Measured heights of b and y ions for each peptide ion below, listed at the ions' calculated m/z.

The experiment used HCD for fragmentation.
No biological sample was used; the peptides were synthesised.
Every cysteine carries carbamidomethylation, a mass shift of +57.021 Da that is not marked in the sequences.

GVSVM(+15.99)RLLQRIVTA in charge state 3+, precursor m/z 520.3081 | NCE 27
701.914 <100> = y12++
658.398 <10> = y11++
608.863 <10> = y10++
684.911 <10> = b12++
157.097 <10> = b2+
191.103 <6> = y2+
687.415 <5> = y6+
735.435 <5> = b13++
635.377 <2> = b11++
800.499 <2> = y7+
535.346 <2> = y9++
244.129 <1> = b3+
578.835 <1> = b10++

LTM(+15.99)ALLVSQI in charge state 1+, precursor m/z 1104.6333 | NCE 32
433.212 <100> = b4+
546.296 <87> = b5+
659.380 <33> = b6+
362.174 <22> = b3+
758.448 <9> = b7+
347.193 <6> = y3+
260.160 <3> = y2+
215.139 <3> = b2+
446.261 <2> = y4+

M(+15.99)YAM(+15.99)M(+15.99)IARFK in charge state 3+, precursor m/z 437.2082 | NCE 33
521.319 <100> = y4+
634.404 <35> = y5+
147.113 <27> = y1+
450.282 <19> = y3+
500.259 <13> = y8++
382.143 <11> = b3+
781.439 <10> = y6+
391.223 <9> = y6++
529.179 <8> = b4+
464.741 <8> = y7++
294.181 <7> = y2+
261.163 <6> = y4++
311.106 <4> = b2+
317.705 <3> = y5++
581.791 <2> = y9++
225.645 <1> = y3++